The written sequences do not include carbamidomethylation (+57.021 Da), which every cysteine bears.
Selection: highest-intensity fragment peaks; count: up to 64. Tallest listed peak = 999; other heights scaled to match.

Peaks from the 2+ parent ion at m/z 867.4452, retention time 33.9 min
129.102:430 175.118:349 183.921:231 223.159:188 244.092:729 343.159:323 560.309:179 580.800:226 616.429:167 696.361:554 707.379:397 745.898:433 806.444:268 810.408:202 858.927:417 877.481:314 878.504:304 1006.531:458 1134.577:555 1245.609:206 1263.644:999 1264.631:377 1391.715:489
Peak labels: {"y1 +R": 175.118, "y4 +QKE": 560.309, "y5 +F": 707.379, "y6 +V": 806.444, "y7 +A": 877.481, "y8 +E": 1006.531, "y9 +Q": 1134.577, "y10 +E": 1263.644, "y11 +K": 1391.715, "y11^2": 696.361, "y12^2 +V": 745.898, "y13^2 +E": 810.408, "b2 +NE": 244.092, "b3 +V": 343.159, "y10-18": 1245.609, "precursor-17^2": 858.927}
Possible identities: {"NEVKEQEAVFQKER": "confident, 99%"}
Modifications: none
Chemical formula: C74H120N22O26
Calculated mass: 1732.8744 Da
Precursor error: +0.8 ppm
Intensity explained: 78%
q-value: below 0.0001
Protein match: Processing protease (BATR1942_06235, A0ABM5LWW2)
Protein positions: 236-249
Protein's organism: Bacillus atrophaeus
Neutral mass: 1732.876 Da
Residues whose order the peaks leave open: Q11-E13

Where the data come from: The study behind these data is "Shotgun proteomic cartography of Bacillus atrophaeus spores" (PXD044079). Source species: Bacillus atrophaeus ATCC 9372. Conditions of this sample: strain: ATCC 9372; material: spores; extract: SDS-PAGE single band, trypsin digest. Digestion was done with trypsin. The spectra were recorded on Q Exactive HF.